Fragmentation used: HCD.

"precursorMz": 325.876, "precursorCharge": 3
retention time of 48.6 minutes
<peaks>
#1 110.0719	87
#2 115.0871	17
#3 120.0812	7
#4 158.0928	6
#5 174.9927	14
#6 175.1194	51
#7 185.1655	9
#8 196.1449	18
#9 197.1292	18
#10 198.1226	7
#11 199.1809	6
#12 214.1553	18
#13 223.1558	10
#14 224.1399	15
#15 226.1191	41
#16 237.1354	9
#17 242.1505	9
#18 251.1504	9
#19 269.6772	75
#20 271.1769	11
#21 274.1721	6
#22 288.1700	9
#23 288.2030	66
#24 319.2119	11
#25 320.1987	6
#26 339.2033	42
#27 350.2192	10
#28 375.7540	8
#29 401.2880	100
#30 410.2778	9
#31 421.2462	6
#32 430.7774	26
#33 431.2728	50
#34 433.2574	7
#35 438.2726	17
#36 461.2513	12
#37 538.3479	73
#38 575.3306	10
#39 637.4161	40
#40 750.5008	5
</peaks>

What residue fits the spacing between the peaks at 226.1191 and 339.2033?
Gap of 113.0842 observed, consistent with residue mass 113.0841 for leucine or isoleucine (L/I).

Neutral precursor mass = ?
From (m/z − 1.00728) × 3 we get 974.606 Da.

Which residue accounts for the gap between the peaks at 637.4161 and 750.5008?
The gap is 113.0847, which matches leucine or isoleucine (L/I), residue mass 113.0841.

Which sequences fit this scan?
PQLVHILR
Certainty: 0.99

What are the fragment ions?
y3 at 401.29, immonium H at 110.07, y4^2+ at 269.68, y4 at 538.35, y2 at 288.20, y1 at 175.12, y7-NH3^2+ at 431.27, b3 at 339.20, b2 at 226.12, y5 at 637.42, internal QL-CO at 214.16, b4 at 438.27, y5^2+ at 319.21, y2-NH3 at 271.18, internal LVH at 350.22, internal HI-CO at 223.16, b5 at 575.33, internal VH at 237.14, a4 at 410.28, internal HI at 251.15, b5^2+ at 288.17, internal QL at 242.15, y6^2+ at 375.75, a2 at 198.12, parent-NH3^3+ at 320.20, y1-NH3 at 158.09, b4-NH3 at 421.25, y6 at 750.50

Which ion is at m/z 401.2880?
For m/z 401.2880, the assignment is y3: the last 3 residues (ILR), charge 1+.

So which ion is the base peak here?
Ion: y3. m/z: 401.2880. Corresponds to the last 3 residues (ILR), charge 1+.

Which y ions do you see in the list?
y1, y2, y3, y4, y5 and y6.

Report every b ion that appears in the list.
b2, b3, b4 and b5.